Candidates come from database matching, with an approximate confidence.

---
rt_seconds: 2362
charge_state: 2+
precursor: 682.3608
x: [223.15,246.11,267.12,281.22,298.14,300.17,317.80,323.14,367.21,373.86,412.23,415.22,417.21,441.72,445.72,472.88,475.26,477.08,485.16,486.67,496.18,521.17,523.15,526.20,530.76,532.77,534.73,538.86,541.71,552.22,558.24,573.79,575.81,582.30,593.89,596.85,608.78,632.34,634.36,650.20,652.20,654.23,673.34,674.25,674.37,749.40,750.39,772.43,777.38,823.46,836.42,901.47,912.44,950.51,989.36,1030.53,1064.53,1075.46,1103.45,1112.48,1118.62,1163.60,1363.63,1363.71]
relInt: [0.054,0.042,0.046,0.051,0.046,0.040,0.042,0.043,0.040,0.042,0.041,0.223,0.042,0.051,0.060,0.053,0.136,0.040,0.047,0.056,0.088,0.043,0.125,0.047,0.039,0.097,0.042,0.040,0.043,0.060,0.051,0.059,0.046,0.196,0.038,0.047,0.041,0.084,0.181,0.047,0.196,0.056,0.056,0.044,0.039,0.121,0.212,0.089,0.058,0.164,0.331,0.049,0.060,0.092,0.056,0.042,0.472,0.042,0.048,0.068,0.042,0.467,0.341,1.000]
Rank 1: TVVDLSDAYKPR
Estimated probability: 0.99
Alternatives: none in contention
Formula: C60H98N16O20
Calculated mass: 1362.7143 Da
Matched intensity: 49%
Measured neutral mass: 1362.707 Da
Order not fixed by the main ion series: T1-V2, A8-R12
Marked peaks: b4 415.22 | y8++ 475.26 | y9++ 532.77 | y10-NH3++ 573.79 | y10++ 582.30 | y5 634.36 | precursor-H2O++ 673.34 | y6 749.40 | y7 836.42 | y9 1064.53 | y10 1163.60 | precursor 1363.71

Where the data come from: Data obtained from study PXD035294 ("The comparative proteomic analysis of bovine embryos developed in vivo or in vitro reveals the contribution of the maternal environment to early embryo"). Sample: Bos taurus. Peptides were produced with trypsin as the protease. Acquisition was done on timsTOF.